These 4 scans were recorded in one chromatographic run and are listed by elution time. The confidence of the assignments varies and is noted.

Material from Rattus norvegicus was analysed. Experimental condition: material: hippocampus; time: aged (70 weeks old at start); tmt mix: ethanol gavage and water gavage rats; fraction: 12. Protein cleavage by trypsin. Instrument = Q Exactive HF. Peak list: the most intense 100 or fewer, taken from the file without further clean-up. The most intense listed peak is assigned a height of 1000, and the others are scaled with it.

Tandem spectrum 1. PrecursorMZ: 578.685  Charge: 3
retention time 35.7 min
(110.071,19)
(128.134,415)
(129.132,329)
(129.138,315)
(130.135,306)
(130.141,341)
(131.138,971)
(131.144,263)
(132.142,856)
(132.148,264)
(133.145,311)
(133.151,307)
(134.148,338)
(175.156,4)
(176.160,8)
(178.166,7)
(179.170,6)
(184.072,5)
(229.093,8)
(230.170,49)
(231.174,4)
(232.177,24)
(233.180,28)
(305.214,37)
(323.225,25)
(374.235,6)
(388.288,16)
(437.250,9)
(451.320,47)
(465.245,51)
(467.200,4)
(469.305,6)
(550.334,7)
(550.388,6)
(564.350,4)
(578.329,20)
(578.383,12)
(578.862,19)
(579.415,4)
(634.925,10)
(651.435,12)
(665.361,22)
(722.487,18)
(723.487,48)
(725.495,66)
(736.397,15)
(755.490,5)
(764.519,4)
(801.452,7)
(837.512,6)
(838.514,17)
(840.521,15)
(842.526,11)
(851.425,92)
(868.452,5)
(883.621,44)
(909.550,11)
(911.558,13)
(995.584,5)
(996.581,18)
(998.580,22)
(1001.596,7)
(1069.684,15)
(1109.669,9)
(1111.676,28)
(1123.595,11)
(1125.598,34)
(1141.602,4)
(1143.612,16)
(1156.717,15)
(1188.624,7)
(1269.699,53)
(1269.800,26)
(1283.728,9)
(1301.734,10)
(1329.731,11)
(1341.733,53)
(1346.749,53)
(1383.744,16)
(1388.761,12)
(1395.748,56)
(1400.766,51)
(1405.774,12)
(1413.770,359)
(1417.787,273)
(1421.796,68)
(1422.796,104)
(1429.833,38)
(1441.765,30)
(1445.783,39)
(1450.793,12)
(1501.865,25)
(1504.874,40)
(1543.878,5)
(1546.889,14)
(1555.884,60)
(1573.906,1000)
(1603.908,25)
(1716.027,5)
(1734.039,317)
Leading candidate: (tmtpro)-C(cam)LSADK(tmtpro)K(tmtpro) [fairly confident, 90%]
Fragment assignments:
m/z 128.13: tag reporter
m/z 129.13: tag reporter
m/z 129.14: tag reporter
m/z 130.14: tag reporter
m/z 130.14: tag reporter
m/z 131.14: tag reporter
m/z 131.14: tag reporter
m/z 132.14: tag reporter
m/z 132.15: tag reporter
m/z 133.15: tag reporter
m/z 133.15: tag reporter
m/z 134.15: tag reporter
m/z 305.21: whole tag
m/z 437.25: a1
m/z 451.32: y1
m/z 465.25: b1
m/z 550.33: a2
m/z 665.36: b3
m/z 736.40: b4
m/z 851.43: b5
m/z 883.62: y2
m/z 1069.68: y4
m/z 1156.72: y5
m/z 1269.80: y6
m/z 1283.73: b6
m/z 1734.04: p

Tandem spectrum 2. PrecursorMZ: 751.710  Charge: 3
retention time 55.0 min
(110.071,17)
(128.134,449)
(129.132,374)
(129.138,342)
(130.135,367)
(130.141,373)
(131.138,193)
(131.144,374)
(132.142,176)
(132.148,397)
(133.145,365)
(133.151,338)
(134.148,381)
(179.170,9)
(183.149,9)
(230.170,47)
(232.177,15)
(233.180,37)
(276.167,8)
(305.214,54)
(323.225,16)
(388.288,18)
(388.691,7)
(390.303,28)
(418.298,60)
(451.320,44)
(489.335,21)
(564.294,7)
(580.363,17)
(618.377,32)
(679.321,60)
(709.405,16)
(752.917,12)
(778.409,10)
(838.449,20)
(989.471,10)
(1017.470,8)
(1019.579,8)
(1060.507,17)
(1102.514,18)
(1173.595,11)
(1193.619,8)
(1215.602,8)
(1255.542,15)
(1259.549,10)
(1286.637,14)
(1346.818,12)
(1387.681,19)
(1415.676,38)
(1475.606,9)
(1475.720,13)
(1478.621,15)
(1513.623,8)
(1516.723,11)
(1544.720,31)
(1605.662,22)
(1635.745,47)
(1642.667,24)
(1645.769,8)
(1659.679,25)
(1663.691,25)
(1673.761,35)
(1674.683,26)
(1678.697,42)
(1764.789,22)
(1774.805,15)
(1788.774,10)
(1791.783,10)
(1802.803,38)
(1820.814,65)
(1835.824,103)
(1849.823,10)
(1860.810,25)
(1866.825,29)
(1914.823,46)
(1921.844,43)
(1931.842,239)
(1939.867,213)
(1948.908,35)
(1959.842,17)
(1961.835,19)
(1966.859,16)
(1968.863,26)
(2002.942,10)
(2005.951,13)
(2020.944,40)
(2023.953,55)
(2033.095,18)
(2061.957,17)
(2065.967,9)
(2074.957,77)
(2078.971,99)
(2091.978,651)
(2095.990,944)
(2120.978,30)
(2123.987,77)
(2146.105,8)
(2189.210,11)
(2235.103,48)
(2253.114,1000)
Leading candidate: (tmtpro)-IAEC(cam)SSQLAEEEEK(tmtpro) with a sodium ion in place of a proton (+21.982 Da); the site is not settled [tentative, 40%]
Fragment assignments:
m/z 128.13: tag reporter
m/z 129.13: tag reporter
m/z 129.14: tag reporter
m/z 130.14: tag reporter
m/z 130.14: tag reporter
m/z 131.14: tag reporter
m/z 131.14: tag reporter
m/z 132.14: tag reporter
m/z 132.15: tag reporter
m/z 133.15: tag reporter
m/z 133.15: tag reporter
m/z 134.15: tag reporter
m/z 305.21: whole tag
m/z 390.30: a1
m/z 418.30: b1
m/z 451.32: y1
m/z 489.34: b2
m/z 580.36: y2
m/z 618.38: b3
m/z 709.41: y3
m/z 778.41: b4
m/z 838.45: y4
m/z 989.47: y5
m/z 1060.51: y6
m/z 1173.60: y7
m/z 1193.62: b8
m/z 1387.68: a10
m/z 1415.68: b10
m/z 1475.72: y10
m/z 1516.72: a11
m/z 1544.72: b11
m/z 1635.75: y11
m/z 1645.77: a12
m/z 1673.76: b12
m/z 1764.79: y12
m/z 1774.81: a13
m/z 1802.80: b13
m/z 1835.82: y13
m/z 2253.11: p

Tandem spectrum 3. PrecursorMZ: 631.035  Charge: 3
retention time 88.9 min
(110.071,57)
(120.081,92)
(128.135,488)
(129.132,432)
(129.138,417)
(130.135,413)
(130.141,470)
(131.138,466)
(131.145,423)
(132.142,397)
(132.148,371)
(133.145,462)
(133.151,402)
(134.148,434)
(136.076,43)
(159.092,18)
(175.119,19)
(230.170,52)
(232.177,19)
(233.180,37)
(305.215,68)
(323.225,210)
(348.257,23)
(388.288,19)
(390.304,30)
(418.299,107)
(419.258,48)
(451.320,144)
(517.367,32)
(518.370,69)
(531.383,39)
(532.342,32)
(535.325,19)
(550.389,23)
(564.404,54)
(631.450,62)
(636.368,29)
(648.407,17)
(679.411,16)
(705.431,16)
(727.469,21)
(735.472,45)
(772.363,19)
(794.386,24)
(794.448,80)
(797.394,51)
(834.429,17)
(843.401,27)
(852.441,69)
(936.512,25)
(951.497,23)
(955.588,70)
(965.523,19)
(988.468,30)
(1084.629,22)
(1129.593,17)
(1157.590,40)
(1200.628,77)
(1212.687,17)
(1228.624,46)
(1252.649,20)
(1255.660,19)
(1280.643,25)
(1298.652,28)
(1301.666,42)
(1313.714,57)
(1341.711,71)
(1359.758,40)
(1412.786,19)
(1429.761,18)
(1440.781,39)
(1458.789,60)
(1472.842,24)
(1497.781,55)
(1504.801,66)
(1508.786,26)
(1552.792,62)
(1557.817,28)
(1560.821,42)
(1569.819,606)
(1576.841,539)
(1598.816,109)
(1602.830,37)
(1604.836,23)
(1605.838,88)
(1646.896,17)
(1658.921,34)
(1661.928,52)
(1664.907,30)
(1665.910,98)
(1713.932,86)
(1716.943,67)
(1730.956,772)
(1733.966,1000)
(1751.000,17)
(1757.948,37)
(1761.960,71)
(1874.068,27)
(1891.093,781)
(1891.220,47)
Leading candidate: unidentified

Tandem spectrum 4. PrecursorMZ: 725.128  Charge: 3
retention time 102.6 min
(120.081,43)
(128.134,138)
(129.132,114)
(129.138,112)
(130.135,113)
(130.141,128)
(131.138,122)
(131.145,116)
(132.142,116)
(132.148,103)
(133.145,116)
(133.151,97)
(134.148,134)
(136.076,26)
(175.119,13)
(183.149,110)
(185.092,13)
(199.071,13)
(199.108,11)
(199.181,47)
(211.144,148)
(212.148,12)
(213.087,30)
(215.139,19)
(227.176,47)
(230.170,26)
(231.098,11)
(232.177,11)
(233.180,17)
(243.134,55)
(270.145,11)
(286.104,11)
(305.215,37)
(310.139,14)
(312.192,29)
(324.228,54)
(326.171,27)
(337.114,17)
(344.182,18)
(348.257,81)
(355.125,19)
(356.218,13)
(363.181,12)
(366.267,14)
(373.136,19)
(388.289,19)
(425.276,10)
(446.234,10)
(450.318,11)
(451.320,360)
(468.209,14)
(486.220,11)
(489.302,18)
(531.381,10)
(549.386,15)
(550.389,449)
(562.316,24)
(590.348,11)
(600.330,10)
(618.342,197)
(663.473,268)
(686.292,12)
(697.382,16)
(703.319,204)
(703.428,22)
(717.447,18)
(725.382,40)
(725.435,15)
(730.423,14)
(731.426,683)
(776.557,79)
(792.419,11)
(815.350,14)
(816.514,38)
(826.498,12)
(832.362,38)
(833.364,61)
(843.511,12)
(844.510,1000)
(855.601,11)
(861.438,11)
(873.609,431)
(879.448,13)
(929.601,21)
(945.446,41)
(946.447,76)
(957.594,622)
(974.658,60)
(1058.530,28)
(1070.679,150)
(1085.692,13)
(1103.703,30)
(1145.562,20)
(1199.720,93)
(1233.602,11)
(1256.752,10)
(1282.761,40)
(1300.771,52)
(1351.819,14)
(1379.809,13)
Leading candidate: (tmtpro)-PSELLLLETPLIVK(tmtpro) [confident, 99%]
Fragment assignments:
m/z 128.13: tag reporter
m/z 129.13: tag reporter
m/z 129.14: tag reporter
m/z 130.14: tag reporter
m/z 130.14: tag reporter
m/z 131.14: tag reporter
m/z 131.15: tag reporter
m/z 132.14: tag reporter
m/z 132.15: tag reporter
m/z 133.15: tag reporter
m/z 133.15: tag reporter
m/z 134.15: tag reporter
m/z 183.15: PL-CO internal
m/z 199.11: TP internal
m/z 199.18: LL-CO internal
m/z 211.14: PL internal
m/z 212.15: PL internal 13C
m/z 213.09: ET-H2O internal
m/z 215.14: EL-CO internal
m/z 227.18: LL internal
m/z 231.10: ET internal
m/z 243.13: EL internal
m/z 305.22: whole tag
m/z 312.19: TPL internal
m/z 324.23: PLI internal
m/z 326.17: LET-H2O internal
m/z 344.18: LET internal
m/z 356.22: ELL internal
m/z 425.28: TPLI internal
m/z 451.32: y1
m/z 489.30: b2
m/z 550.39: y2
m/z 590.35: a3
m/z 600.33: b3-H2O
m/z 618.34: b3
m/z 663.47: y3
m/z 703.43: a4
m/z 731.43: b4
m/z 776.56: y4
m/z 816.51: a5
m/z 826.50: b5-H2O
m/z 844.51: b5
m/z 873.61: y5
m/z 929.60: a6
m/z 957.59: b6
m/z 974.66: y6
m/z 1070.68: b7
m/z 1085.69: y7-H2O
m/z 1103.70: y7
m/z 1199.72: b8
m/z 1282.76: b9-H2O
m/z 1300.77: b9
m/z 1379.81: b10-H2O